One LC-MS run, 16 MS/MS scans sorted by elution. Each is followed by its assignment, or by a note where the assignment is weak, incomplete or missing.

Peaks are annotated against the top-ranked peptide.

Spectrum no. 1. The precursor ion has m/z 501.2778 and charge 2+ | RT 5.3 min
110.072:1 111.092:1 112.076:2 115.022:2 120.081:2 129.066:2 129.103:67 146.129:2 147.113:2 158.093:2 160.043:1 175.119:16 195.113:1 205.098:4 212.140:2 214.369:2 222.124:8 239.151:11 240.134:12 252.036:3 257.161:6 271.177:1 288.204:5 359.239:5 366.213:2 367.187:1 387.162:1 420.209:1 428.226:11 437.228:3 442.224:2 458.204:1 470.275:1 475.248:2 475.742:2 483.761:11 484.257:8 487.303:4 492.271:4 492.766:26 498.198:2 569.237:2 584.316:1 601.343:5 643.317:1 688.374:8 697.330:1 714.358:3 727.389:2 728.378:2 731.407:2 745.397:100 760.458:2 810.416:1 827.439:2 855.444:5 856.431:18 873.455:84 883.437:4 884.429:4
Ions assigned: 158.093 -> y1-NH3+ | 175.119 -> y1+ | 239.151 -> b2-H2O+ | 240.134 -> b2-NH3+ | 257.161 -> b2+ | 271.177 -> y2-NH3+ | 288.204 -> y2+ | 359.239 -> y3+ | 387.162 -> int. QGSN | 428.226 -> y8-H2O++ | 437.228 -> y8++ | 470.275 -> y4-NH3+ | 487.303 -> y4+ | 492.271 -> parent-H2O++ | 492.766 -> parent-NH3++ | 584.316 -> y5-NH3+ | 601.343 -> y5+ | 643.317 -> b6+ | 688.374 -> y6+ | 697.330 -> b7-NH3+ | 714.358 -> b7+ | 727.389 -> y7-H2O+ | 745.397 -> y7+ | 810.416 -> b8-NH3+ | 827.439 -> b8+ | 855.444 -> y8-H2O+ | 856.431 -> y8-NH3+ | 873.455 -> y8+
Peptide candidates:
1. KQGSNQAIR: 0.99
Modifications: none; Termini: one end was not made by the enzyme

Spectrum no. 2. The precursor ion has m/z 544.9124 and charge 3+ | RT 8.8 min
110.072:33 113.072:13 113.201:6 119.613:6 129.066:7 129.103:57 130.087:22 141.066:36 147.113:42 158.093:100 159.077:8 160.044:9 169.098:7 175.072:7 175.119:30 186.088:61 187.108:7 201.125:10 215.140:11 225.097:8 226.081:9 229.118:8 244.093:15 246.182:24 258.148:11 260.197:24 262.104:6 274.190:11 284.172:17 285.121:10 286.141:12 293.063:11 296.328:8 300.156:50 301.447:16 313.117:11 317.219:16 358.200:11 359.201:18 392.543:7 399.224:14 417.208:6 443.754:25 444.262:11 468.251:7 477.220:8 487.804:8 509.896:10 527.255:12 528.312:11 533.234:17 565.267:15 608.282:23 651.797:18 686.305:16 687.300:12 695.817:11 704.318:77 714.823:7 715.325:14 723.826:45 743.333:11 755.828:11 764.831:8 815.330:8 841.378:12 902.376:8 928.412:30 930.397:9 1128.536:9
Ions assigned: 110.072 -> Imm-H | 129.066 -> int. AG | 129.103 -> y1-H2O+ | 130.087 -> y1-NH3+ | 147.113 -> y1+ | 158.093 -> a2+ | 175.072 -> int. SS | 186.088 -> b2+ | 201.125 -> int. SI | 225.097 -> b3-H2O+ | 226.081 -> b3-NH3+ | 244.093 -> int. SSS-H2O | 262.104 -> int. SSS | 284.172 -> y2+ | 313.117 -> b4-NH3+ | 608.282 -> y10++ | 651.797 -> y11++ | 686.305 -> b8-H2O+ | 687.300 -> b8-NH3+ | 704.318 -> b8+ | 714.823 -> y13-H2O++ | 715.325 -> y13-H2O++ iso1 | 723.826 -> y13++ | 841.378 -> y6+ | 928.412 -> b10+ | 1128.536 -> y9+
Peptide candidates:
1. NAGSSSSISHPC[Carbamidomethyl]YHK as its M+1 isotope: 0.99
Modifications: carbamidomethylation on C12; Source protein: Ectonucleoside triphosphate diphosphohydrolase 8 isoform X1 (entpd8, A0AC58JR11); Position in protein: 262-276

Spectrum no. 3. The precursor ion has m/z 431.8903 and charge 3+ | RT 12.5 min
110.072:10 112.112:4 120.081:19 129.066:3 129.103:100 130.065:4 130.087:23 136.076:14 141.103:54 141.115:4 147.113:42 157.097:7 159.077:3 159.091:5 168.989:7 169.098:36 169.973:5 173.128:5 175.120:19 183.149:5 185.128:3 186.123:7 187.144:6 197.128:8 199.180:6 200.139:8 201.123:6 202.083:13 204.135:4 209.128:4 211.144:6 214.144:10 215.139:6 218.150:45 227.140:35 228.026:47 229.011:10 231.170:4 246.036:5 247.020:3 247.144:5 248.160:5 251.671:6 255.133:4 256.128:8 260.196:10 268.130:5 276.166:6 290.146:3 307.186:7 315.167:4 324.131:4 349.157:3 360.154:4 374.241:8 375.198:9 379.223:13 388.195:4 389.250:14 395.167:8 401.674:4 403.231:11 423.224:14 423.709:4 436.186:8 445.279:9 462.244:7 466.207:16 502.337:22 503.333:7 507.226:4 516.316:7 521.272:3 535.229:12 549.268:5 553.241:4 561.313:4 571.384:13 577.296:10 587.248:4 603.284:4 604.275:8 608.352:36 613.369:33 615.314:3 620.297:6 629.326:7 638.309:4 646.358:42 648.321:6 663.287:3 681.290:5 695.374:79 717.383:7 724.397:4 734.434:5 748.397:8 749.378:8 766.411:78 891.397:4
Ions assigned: 110.072 -> Imm-H | 175.120 -> y1+ | 290.146 -> y2+ | 307.186 -> y5++ | 324.131 -> b3+ | 395.167 -> b4+ | 403.231 -> y3+ | 466.207 -> b5+ | 516.316 -> y4+ | 535.229 -> b6-H2O+ | 553.241 -> b6+ | 613.369 -> y5+ | 663.287 -> b7-H2O+ | 681.290 -> b7+ | 724.397 -> y6-NH3+
Peptide candidates:
1. HGEAASQPLIDR: 0.90
Modifications: none; Source protein: Collagen alpha-1(XII) chain (col12a1b, A0A8M6YUY1); Position in protein: 1552-1563; Termini: one end was not made by the enzyme

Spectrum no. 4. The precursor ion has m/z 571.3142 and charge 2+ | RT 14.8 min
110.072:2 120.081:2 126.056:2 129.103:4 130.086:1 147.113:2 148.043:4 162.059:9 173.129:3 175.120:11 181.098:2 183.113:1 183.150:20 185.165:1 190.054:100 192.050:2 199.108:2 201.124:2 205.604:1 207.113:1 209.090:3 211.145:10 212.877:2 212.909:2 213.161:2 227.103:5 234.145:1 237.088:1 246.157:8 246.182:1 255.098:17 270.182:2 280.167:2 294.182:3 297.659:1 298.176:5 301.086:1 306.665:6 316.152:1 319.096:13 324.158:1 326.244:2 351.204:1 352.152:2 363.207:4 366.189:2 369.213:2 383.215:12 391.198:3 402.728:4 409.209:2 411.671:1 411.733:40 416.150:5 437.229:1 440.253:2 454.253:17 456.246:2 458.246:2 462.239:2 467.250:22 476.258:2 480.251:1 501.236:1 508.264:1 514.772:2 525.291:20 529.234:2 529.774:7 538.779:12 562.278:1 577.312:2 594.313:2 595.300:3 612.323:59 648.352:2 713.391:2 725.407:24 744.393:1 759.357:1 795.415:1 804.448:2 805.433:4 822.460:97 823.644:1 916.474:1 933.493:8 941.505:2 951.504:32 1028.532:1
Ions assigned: 110.072 -> Imm-H | 129.103 -> y1-H2O+ | 130.086 -> y1-NH3+ | 147.113 -> y1+ | 173.129 -> a2+ | 183.113 -> b2-H2O+ | 201.124 -> b2+ | 234.145 -> y2+ | 316.152 -> b3+ | 514.772 -> y9++ | 713.391 -> y6+ | 941.505 -> y8+ | 1028.532 -> y9+
Peptide candidates:
1. LSDLTHQISK: 0.75
2. anything else: 0.25

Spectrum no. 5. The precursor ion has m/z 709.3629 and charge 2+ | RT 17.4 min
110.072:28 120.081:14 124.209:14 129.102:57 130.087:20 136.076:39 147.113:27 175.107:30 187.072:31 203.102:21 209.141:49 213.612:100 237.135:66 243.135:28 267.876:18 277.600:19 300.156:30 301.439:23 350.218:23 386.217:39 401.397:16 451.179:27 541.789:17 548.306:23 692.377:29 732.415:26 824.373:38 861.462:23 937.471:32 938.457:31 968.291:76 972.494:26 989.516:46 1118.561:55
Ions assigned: 129.102 -> y1-H2O+ | 130.087 -> y1-NH3+ | 147.113 -> y1+ | 187.072 -> b2+ | 300.156 -> b3+ | 548.306 -> y4+ | 732.415 -> y6+ | 861.462 -> y7+ | 972.494 -> y8-NH3+ | 989.516 -> y8+ | 1118.561 -> y9+
Peptide candidates:
1. DAIEQEAID[Carbamidomethyl]TKK: 0.35
2. DAIEQEAIDTK[Carbamidomethyl]K: 0.35
3. anything else: 0.30
The peaks do not settle the modification site.

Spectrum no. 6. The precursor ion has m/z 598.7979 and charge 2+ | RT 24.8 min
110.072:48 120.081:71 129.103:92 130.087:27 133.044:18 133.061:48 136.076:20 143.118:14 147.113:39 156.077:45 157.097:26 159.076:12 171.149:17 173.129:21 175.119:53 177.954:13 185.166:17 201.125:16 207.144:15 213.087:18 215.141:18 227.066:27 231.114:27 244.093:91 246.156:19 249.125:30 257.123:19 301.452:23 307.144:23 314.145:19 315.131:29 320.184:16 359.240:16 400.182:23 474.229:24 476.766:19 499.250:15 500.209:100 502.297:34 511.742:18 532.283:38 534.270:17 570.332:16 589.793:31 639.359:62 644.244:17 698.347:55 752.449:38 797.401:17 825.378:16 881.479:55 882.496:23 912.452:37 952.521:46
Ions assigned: 110.072 -> Imm-H | 129.103 -> a2+ | 156.077 -> y1+ | 157.097 -> b2+ | 244.093 -> int. GEG | 257.123 -> y2+ | 314.145 -> y3+ | 400.182 -> b4+ | 499.250 -> b5+ | 500.209 -> y5+ | 511.742 -> y10-H2O++ | 589.793 -> parent-H2O++ | 698.347 -> y7+ | 912.452 -> y9+
Peptide candidates:
1. GVQDVVVGEGTH: 0.99
Modifications: none; Source protein: Prohibitin 1 isoform X1 (phb, A0AC58IDC6); Position in protein: 43-54; Termini: one end was not made by the enzyme

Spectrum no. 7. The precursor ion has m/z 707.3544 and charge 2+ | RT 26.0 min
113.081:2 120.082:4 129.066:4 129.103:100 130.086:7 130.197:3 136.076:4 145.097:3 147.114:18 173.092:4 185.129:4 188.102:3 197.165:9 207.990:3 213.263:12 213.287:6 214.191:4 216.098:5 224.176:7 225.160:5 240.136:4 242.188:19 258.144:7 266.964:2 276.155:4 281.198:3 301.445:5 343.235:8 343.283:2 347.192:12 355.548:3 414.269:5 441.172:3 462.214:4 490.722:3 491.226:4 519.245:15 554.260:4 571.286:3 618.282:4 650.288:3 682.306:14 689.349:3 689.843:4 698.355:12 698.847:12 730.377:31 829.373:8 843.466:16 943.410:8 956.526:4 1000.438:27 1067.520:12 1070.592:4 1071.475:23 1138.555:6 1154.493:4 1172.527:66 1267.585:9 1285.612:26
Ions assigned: 120.082 -> Imm-F | 129.066 -> int. AG | 129.103 -> y1-H2O+ | 130.086 -> y1-NH3+ | 136.076 -> Imm-Y | 145.097 -> int. TA-CO | 147.114 -> y1+ | 173.092 -> int. TA | 214.191 -> a2+ | 224.176 -> b2-H2O+ | 225.160 -> b2-NH3+ | 242.188 -> b2+ | 258.144 -> y2-H2O+ | 276.155 -> y2+ | 343.235 -> b3+ | 347.192 -> y3+ | 414.269 -> b4+ | 462.214 -> y4+ | 519.245 -> y5+ | 682.306 -> y6+ | 698.355 -> parent-H2O++ | 698.847 -> parent-NH3++ | 829.373 -> y7+ | 943.410 -> y8+ | 1000.438 -> y9+ | 1067.520 -> b10+ | 1071.475 -> y10+ | 1138.555 -> b11+ | 1154.493 -> y11-H2O+ | 1172.527 -> y11+ | 1267.585 -> b12+ | 1285.612 -> y12+
Peptide candidates:
1. KLTAGNFYGDAEK: 0.99
Modifications: none; Source protein: Calreticulin (calr3b, A0A0R4IL29); Position in protein: 51-63; Termini: one end was not made by the enzyme

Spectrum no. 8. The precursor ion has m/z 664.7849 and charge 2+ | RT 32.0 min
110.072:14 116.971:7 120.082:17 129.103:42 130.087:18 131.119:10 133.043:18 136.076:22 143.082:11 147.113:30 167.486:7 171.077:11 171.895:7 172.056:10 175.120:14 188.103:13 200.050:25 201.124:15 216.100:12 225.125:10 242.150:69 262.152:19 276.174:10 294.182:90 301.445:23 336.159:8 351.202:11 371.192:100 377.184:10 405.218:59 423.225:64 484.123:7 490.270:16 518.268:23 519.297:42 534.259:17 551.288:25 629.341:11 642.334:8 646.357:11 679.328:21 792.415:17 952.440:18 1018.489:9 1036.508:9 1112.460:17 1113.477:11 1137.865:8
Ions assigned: 120.082 -> Imm-F | 129.103 -> y1-H2O+ | 130.087 -> y1-NH3+ | 133.043 -> Imm-C(cam) | 147.113 -> y1+ | 188.103 -> a2+ | 216.100 -> b2+ | 276.174 -> y2-H2O+ | 294.182 -> y2+ | 351.202 -> y3+ | 405.218 -> y4-NH3+ | 519.297 -> y5+ | 679.328 -> y6+ | 792.415 -> y7+ | 952.440 -> y8+ | 1112.460 -> y9+
Peptide candidates:
1. NTC[Carbamidomethyl]C[Carbamidomethyl]LC[Carbamidomethyl]PAGFK as its M+1 isotope: 0.99
Modifications: carbamidomethylation on C3, carbamidomethylation on C4 and carbamidomethylation on C6; Source protein: Tumor necrosis factor receptor superfamily member 6 (fas, A0ACD6B665); Position in protein: 39-49

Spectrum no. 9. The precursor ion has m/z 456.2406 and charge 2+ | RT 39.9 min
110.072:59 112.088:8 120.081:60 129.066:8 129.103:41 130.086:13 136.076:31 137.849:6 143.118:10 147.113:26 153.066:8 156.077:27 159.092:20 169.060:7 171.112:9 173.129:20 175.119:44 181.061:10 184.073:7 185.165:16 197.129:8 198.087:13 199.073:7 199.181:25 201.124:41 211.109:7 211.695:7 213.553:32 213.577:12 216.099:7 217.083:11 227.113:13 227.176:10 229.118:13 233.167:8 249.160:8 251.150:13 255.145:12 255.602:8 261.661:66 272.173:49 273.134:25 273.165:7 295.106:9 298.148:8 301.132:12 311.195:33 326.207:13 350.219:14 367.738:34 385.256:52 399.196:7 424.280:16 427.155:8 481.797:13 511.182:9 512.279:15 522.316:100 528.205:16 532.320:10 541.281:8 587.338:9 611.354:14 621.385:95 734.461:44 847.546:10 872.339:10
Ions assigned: 110.072 -> Imm-H | 156.077 -> y1+ | 159.092 -> Imm-W | 227.113 -> y2+ | 273.134 -> a2+ | 298.148 -> y3+ | 301.132 -> b2+ | 399.196 -> y4+ | 512.279 -> y5+ | 611.354 -> y6+
Peptide candidates:
1. NWVLTAAH: 0.85
2. anything else: 0.15
Modifications: none; Termini: one end was not made by the enzyme

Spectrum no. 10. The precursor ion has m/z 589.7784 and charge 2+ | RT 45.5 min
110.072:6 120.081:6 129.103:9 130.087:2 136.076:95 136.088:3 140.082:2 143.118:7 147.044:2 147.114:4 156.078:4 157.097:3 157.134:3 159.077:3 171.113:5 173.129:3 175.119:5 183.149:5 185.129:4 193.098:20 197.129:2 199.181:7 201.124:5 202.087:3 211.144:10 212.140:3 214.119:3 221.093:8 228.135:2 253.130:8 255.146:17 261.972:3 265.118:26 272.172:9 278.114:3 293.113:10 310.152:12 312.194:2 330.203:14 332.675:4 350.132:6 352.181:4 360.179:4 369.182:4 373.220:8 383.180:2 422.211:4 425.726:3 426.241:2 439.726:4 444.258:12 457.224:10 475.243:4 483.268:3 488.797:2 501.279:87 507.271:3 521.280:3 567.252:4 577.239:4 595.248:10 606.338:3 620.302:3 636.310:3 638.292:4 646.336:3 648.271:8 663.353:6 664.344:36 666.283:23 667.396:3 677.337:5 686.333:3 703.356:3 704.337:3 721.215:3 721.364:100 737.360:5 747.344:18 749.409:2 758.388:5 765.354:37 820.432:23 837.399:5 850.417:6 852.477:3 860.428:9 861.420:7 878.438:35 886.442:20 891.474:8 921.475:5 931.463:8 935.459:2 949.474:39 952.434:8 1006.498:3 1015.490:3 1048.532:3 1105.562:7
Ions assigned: 110.072 -> Imm-H | 120.081 -> Imm-F | 136.076 -> Imm-Y | 156.078 -> y1+ | 253.130 -> y2+ | 265.118 -> a2+ | 293.113 -> b2+ | 310.152 -> y3+ | 350.132 -> b3+ | 457.224 -> y4+ | 704.337 -> b7-H2O+ | 758.388 -> y7+ | 886.442 -> y9+ | 1015.490 -> y10+
Peptide candidates:
1. YEGASTIFGPH: 0.85
2. anything else: 0.15
Modifications: none; Source protein: Neutral ceramidase (asah2, Q5W7F1); Position in protein: 550-560; Termini: one end was not made by the enzyme

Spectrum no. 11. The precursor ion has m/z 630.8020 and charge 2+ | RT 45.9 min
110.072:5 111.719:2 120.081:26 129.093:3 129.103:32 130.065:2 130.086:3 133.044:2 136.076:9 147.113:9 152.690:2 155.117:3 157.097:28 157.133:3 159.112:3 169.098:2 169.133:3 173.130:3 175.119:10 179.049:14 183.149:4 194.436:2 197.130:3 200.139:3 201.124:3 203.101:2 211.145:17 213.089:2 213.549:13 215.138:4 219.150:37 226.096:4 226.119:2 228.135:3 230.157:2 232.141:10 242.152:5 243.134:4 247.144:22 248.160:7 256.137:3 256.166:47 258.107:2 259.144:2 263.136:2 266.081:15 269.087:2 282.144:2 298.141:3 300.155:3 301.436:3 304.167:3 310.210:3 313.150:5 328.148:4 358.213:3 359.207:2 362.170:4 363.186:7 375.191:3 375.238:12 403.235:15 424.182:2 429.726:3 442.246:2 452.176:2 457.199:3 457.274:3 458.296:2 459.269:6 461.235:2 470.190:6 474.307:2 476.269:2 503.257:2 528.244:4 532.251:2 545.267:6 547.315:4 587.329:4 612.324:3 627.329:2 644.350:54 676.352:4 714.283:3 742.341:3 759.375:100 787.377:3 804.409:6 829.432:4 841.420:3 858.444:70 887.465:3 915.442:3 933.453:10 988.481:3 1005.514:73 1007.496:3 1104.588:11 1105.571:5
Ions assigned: 129.103 -> y1-H2O+ | 130.086 -> y1-NH3+ | 147.113 -> y1+ | 248.160 -> y2+ | 300.155 -> a3+ | 328.148 -> b3+ | 363.186 -> y3+ | 457.199 -> b4+ | 476.269 -> y4+ | 547.315 -> y5+ | 676.352 -> y6+ | 714.283 -> b6+ | 787.377 -> y7-NH3+ | 804.409 -> y7+ | 915.442 -> y8-H2O+ | 933.453 -> y8+
Peptide candidates:
1. [Formyl]-DAIEQEAIDTK: 0.35
2. anything else: 0.65

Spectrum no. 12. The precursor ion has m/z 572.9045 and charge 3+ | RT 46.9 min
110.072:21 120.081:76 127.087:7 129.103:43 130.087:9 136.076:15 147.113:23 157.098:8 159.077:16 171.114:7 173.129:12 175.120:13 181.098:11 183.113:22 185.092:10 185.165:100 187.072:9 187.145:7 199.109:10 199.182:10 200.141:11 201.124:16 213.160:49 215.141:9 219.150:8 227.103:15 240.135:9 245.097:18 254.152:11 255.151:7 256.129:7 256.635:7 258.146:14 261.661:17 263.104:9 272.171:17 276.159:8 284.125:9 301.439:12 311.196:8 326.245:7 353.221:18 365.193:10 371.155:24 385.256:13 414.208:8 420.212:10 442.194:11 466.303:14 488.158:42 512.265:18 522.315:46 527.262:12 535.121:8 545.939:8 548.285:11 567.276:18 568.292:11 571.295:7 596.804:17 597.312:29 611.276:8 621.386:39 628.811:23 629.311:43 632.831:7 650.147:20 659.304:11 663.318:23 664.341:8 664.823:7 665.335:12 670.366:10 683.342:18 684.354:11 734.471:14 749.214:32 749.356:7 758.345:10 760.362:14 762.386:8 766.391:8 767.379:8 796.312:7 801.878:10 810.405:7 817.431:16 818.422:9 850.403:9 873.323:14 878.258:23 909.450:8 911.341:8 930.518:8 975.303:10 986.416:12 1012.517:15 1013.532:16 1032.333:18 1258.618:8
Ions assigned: 110.072 -> Imm-H | 120.081 -> Imm-F | 129.103 -> y1-H2O+ | 130.087 -> y1-NH3+ | 147.113 -> y1+ | 256.635 -> b4++ | 258.146 -> y2-H2O+ | 276.159 -> y2+ | 365.193 -> b3+ | 512.265 -> b4+ | 659.304 -> b5+ | 796.312 -> y7+ | 911.341 -> y8+
Peptide candidates:
1. HNLFM[Oxidation]FN[Deamidated]GC[Carbamidomethyl]SDTEK: 0.40
2. anything else: 0.60

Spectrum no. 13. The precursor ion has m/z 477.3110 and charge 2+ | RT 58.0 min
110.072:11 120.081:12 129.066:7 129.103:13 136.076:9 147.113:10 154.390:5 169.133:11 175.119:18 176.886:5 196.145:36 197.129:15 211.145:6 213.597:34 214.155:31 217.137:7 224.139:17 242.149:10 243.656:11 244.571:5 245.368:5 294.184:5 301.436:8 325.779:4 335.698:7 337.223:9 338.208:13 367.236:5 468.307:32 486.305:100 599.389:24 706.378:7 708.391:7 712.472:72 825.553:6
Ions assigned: 175.119 -> y1+ | 211.145 -> int. LP | 214.155 -> a2+ | 224.139 -> b2-H2O+ | 242.149 -> b2+ | 243.656 -> y4++ | 337.223 -> b3-H2O+ | 338.208 -> b3-NH3+ | 468.307 -> parent-H2O++ | 486.305 -> y4+ | 599.389 -> y5+ | 712.472 -> y6+ | 825.553 -> y7+
Peptide candidates:
1. QILLPTLR: 0.98
Modifications: none; Source protein: Nuclear pore complex protein Nup205 isoform X1 (nup205, A0A8M9PFD6); Position in protein: 1599-1606

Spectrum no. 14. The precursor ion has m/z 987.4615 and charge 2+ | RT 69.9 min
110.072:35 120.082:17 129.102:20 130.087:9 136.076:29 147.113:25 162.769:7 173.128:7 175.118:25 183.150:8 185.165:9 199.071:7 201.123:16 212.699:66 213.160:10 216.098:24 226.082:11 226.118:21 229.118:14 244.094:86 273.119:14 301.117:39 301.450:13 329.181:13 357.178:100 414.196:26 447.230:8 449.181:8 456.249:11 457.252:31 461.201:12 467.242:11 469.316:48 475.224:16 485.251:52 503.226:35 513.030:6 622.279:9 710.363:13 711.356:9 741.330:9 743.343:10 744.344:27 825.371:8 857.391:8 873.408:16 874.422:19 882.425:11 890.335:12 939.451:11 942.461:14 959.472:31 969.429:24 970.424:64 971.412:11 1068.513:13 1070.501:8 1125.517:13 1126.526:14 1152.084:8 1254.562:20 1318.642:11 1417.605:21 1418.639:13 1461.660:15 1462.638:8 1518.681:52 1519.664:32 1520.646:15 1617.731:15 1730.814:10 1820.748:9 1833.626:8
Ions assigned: 129.102 -> y1-H2O+ | 130.087 -> y1-NH3+ | 136.076 -> Imm-Y | 147.113 -> y1+ | 216.098 -> a2+ | 226.082 -> b2-H2O+ | 244.094 -> b2+ | 329.181 -> a3+ | 357.178 -> b3+ | 456.249 -> b4+ | 710.363 -> y5+ | 857.391 -> y13-NH3++ | 939.451 -> y7+ | 1125.517 -> y8+ | 1126.526 -> y8+ iso1 | 1254.562 -> y9+ | 1417.605 -> y10+ | 1518.681 -> y11+ | 1617.731 -> y12+ | 1730.814 -> y13+
Peptide candidates:
1. NELVTYEWNDE[Carbamidomethyl]TLYK: 0.60
2. NELVTYEWND[Carbamidomethyl]ETLYK: 0.05
3. anything else: 0.35
The peaks do not settle the modification site.

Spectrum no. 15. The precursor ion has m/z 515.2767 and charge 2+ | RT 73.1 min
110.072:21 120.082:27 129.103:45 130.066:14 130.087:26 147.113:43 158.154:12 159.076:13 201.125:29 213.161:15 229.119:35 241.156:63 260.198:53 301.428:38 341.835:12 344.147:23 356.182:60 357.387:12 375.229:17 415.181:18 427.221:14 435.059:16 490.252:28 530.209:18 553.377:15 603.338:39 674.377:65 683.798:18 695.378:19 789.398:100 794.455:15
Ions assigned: 129.103 -> y1-H2O+ | 130.087 -> y1-NH3+ | 147.113 -> y1+ | 201.125 -> int. LD-CO | 213.161 -> a2+ | 229.119 -> int. LD | 241.156 -> b2+ | 260.198 -> y2+ | 344.147 -> int. LDD | 356.182 -> b3+ | 375.229 -> y3+ | 415.181 -> int. DALD | 427.221 -> b4+ | 490.252 -> y4+ | 603.338 -> y5+ | 674.377 -> y6+ | 789.398 -> y7+
Peptide candidates:
1. [Formyl]-VLDALDDIK: 0.90
Modifications: formylation on the N-terminus; Source protein: Carbonic anhydrase (cahz, Q92051); Position in protein: 159-167

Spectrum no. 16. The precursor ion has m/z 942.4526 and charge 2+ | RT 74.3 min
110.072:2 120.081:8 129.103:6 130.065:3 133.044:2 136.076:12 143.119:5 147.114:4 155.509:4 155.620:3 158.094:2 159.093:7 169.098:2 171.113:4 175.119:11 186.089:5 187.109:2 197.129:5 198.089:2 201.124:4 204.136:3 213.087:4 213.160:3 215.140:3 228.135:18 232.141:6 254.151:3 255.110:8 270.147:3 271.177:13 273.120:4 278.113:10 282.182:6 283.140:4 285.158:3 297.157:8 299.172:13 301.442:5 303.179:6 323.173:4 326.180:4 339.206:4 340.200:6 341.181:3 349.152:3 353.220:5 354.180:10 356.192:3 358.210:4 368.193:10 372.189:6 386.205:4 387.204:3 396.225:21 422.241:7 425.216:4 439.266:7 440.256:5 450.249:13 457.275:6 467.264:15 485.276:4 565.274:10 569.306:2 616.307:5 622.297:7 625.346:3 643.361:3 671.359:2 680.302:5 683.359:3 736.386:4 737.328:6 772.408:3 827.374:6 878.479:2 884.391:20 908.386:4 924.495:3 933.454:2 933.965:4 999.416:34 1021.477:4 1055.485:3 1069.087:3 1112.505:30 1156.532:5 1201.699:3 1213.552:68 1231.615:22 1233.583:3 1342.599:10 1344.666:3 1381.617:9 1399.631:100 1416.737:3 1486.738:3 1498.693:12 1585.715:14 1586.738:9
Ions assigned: 120.081 -> Imm-F | 143.119 -> a2+ | 158.094 -> y1-NH3+ | 159.093 -> Imm-W | 169.098 -> int. SV-H2O | 171.113 -> b2+ | 175.119 -> y1+ | 186.089 -> int. GGA | 187.109 -> int. SV | 197.129 -> int. TL-H2O | 215.140 -> int. TL | 228.135 -> b3+ | 232.141 -> y2+ | 271.177 -> a4+ | 273.120 -> int. GGAS | 299.172 -> b4+ | 303.179 -> y3+ | 358.210 -> a5+ | 368.193 -> b5-H2O+ | 386.205 -> b5+ | 387.204 -> int. VWT | 450.249 -> y4+ | 457.275 -> a6+ | 467.264 -> b6-H2O+ | 485.276 -> b6+ | 565.274 -> y5+ | 643.361 -> a7+ | 671.359 -> b7+ | 737.328 -> y6+ | 772.408 -> b8+ | 884.391 -> y7+ | 933.454 -> parent-H2O++ | 999.416 -> y8+ | 1112.505 -> y9+ | 1213.552 -> y10+ | 1381.617 -> y11-H2O+ | 1399.631 -> y11+ | 1498.693 -> y12+
Peptide candidates:
1. LGGASVWTLDFD[Carbamidomethyl]DFAGR: 0.30
2. LGGASVWTLDFDD[Carbamidomethyl]FAGR: 0.30
3. LGGASVWTLD[Carbamidomethyl]FDDFAGR: 0.10
4. anything else: 0.30
The peaks do not settle the modification site.

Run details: The sample material stems from Danio rerio. Label-free proteomics of the zebrafish gastrointestinal tract to identify proteins underlying sexual dimorphism in digestion, absorption and drug metabolism. Proteins were subjected to digestion with trypsin. Instrument: Q Exactive HF (fragmentation by HCD).